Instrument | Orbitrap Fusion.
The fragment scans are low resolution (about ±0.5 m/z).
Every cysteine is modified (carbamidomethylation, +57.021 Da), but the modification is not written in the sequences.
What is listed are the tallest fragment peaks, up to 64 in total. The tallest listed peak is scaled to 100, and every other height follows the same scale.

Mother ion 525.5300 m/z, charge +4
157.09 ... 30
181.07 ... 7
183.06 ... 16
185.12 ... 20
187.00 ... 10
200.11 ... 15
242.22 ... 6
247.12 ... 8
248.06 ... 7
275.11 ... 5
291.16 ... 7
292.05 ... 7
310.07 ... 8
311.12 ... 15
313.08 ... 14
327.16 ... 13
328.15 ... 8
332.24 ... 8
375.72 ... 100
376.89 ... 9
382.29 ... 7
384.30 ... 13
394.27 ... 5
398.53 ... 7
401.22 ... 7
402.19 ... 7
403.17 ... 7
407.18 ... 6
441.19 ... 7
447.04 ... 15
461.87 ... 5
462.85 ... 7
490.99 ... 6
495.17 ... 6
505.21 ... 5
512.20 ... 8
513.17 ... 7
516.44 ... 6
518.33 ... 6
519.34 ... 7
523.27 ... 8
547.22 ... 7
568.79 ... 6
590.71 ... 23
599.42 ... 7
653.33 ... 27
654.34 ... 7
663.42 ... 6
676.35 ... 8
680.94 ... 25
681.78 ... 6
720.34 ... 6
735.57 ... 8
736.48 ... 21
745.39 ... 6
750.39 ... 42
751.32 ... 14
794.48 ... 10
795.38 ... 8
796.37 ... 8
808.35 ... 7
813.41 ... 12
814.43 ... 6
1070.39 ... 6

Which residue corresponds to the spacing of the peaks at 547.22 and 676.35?
A difference of 129.13 is observed; it matches glutamate (E), residue mass 129.04.

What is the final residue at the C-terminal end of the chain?
K = lysine.

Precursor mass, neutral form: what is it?
M = (m/z − 1.00728) × 4 = 2098.091 Da.

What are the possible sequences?
- ALQAQVQYQQQHEQQK(+8)K(+8) (confidence 0.99)

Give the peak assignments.
157.09 (a2), 185.12 (b2), 291.16 (y2), 313.08 (b3), 384.30 (b4), 401.22 (y3-H2O), 407.18 (y6 2+), 495.17 (b5-NH3), 512.20 (b5), 547.22 (y4), 599.42 (y9 2+), 676.35 (y5), 680.94 (y10 2+), 794.48 (y12 2+), 813.41 (y6), 814.43 (y6 13C)

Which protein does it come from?
Spindle assembly abnormal protein 6 homolog (SASS6, Q6UVJ0), residues 221 to 237.

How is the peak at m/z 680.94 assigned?
The peak at m/z 680.94 comes from y10 2+, that is, the last 10 residues (YQQQHEQQKK), charge 2+.

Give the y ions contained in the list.
y2, y4, y5, y6, y9, y10 and y12.

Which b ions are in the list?
b2, b3, b4 and b5.